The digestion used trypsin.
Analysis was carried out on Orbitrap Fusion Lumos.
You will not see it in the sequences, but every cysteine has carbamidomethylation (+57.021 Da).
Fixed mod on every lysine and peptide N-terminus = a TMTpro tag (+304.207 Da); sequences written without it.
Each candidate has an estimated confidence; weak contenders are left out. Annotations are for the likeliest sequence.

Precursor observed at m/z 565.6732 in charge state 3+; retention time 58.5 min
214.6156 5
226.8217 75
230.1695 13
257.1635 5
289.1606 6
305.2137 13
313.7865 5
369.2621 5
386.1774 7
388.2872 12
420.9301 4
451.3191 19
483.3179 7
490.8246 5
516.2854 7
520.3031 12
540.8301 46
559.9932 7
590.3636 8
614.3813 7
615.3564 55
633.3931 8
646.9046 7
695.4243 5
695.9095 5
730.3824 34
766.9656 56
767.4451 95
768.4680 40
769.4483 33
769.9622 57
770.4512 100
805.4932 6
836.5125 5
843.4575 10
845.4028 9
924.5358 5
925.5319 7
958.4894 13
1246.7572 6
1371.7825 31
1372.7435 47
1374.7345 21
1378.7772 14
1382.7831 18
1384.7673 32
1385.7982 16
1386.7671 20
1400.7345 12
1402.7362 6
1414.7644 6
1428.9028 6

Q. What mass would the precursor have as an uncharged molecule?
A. In daltons, 1693.998, from (m/z − 1.00728) × 3.

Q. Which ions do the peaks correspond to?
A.
  289.16 y2
  305.21 cleaved tag
  369.26 b1++
  386.18 y3-NH3
  483.32 b3++
  516.29 y4
  540.83 b4++
  559.99 p-NH3+++
  590.36 b5++
  615.36 y5
  646.90 b6++
  730.38 y6
  845.40 y7
  958.49 y8

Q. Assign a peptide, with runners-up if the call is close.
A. {"KLDDVLNNR": "99%"}

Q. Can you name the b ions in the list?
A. b1, b3, b4, b5 and b6.

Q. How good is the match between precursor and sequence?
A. m/z (calc) = 565.6730; error = +0.3 ppm.

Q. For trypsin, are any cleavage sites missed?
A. Yes; the enzyme missed 1, after K1.